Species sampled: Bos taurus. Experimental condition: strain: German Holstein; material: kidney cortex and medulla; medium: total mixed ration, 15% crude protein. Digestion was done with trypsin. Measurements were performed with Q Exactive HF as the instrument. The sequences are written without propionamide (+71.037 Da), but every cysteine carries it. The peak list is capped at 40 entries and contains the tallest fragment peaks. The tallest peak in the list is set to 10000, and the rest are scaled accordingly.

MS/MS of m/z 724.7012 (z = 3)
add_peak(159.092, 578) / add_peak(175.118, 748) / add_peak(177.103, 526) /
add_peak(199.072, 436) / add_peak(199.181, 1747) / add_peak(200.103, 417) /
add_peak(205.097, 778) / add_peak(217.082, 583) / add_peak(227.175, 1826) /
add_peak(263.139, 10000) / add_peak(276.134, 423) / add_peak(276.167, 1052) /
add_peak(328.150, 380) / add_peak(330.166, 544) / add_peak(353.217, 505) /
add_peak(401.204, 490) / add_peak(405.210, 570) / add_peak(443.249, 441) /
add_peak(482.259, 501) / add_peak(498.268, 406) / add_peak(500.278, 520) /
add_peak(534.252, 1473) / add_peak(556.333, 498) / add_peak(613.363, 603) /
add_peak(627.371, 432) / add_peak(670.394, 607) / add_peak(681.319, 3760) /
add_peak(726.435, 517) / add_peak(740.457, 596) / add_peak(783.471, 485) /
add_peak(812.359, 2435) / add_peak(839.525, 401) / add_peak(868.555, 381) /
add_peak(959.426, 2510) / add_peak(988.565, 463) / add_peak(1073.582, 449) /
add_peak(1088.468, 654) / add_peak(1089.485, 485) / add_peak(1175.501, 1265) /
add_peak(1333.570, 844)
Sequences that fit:
1) LLISEIAVSASEFMFEETR (confidence 99%)
Modifications: none; Error: -0.1 ppm; Matched intensity: 54%; Cleavages seen: 13 of 18; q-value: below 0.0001; Measured neutral mass: 2171.082 Da; Residues the ladder does not order: I3-E5, I6-A7, S9-A10
Peak assignments: y_1 175.12, internal SE-H2O 199.07, a_2 199.18, internal SE 217.08, b_2 227.18, y_2 276.17, internal ISE 330.17, internal SEIA 401.20, y_3 405.21, internal LISE 443.25, y_4 534.25, b_5 556.33, y_5 681.32, b_7 740.46, y_6 812.36, b_8 839.53, y_7 959.43, y_8 1088.47, y_9 1175.50, y_11 1333.57